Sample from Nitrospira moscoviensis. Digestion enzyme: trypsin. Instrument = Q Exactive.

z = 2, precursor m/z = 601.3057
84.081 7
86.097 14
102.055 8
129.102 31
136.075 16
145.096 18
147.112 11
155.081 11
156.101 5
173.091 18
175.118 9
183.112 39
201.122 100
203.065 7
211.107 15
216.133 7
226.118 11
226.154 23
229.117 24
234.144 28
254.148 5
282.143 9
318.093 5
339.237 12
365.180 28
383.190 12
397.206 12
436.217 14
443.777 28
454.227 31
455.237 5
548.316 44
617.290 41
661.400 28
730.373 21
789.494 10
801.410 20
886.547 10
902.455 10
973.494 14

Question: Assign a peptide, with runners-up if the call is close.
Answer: {"EVATAIYGYSK": "99%"}

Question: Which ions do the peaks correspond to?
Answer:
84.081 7 K-17 immonium
86.097 14 L/I immonium
102.055 8 a1
129.102 31 y1-18
136.075 16 Y immonium
145.096 18 int(AT-28)
147.112 11 y1
155.081 11 int(AT-18)
156.101 5 unknown
173.091 18 int(AT)
175.118 9 unknown
183.112 39 unknown
201.122 100 a2
203.065 7 unknown
211.107 15 b2-18
216.133 7 y2-18
226.118 11 unknown
226.154 23 unknown
229.117 24 b2
234.144 28 y2
254.148 5 unknown
282.143 9 b3-18
318.093 5 unknown
339.237 12 unknown
365.180 28 unknown
383.190 12 b4-18
397.206 12 y3
436.217 14 y4-18
443.777 28 unknown
454.227 31 y4
455.237 5 unknown
548.316 44 unknown
617.290 41 y5
661.400 28 unknown
730.373 21 y6
789.494 10 unknown
801.410 20 y7
886.547 10 unknown
902.455 10 y8
973.494 14 y9

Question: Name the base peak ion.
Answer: The m/z 201.122 peak is a2, meaning the first 2 residues (EV), charge 1+, minus CO.

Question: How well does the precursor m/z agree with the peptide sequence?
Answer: Error -4.8 ppm vs. calculated m/z 601.3086.

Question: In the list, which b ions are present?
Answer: b2.